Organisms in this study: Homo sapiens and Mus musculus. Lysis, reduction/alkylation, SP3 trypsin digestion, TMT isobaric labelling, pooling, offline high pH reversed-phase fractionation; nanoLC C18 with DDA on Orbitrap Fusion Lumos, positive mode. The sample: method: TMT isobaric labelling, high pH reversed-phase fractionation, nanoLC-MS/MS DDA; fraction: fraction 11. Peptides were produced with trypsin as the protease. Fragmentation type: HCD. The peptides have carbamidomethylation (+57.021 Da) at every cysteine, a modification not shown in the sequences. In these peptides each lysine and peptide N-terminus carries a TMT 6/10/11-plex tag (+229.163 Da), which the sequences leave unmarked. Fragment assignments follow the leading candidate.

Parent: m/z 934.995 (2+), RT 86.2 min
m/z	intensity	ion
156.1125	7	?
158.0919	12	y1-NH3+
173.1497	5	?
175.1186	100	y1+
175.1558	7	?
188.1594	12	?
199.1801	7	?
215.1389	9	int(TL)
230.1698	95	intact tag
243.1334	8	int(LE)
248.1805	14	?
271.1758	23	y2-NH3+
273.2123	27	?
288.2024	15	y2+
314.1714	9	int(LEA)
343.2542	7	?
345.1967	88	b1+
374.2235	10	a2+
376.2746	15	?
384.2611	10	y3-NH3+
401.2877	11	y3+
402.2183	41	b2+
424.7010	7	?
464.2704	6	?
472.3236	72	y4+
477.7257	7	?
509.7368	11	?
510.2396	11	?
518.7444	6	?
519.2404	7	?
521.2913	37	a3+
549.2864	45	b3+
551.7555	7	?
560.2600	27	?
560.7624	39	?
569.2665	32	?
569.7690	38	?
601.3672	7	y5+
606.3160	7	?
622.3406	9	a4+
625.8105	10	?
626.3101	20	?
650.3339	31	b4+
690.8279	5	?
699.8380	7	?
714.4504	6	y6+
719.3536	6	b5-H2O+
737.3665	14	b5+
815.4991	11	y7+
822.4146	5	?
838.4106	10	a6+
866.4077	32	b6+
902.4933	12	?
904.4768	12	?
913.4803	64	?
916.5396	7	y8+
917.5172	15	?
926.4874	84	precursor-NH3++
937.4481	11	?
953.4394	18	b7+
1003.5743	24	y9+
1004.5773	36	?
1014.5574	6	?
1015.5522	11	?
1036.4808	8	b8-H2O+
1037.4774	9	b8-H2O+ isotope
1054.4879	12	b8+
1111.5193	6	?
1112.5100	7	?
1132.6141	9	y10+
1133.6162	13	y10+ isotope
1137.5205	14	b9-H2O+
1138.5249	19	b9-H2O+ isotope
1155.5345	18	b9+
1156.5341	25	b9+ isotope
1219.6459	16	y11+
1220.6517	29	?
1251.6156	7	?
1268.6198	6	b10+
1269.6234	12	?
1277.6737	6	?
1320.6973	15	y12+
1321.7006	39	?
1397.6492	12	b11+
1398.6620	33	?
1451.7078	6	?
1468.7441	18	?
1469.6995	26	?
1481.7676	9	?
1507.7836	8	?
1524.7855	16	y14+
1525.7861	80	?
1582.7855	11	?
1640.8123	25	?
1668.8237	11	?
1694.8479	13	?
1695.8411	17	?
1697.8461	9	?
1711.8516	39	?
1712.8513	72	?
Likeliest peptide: DGFTSESTTLEALLR
Match probability: 99%
Modified residues: only the fixed ones | Formula: C78[13C]4H134N19[15N]O29 | Matched intensity: 51% | Bonds covered: 14 of 14 | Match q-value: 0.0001 | Neutral mass: 1867.975 Da | Order not shown by the fragments: none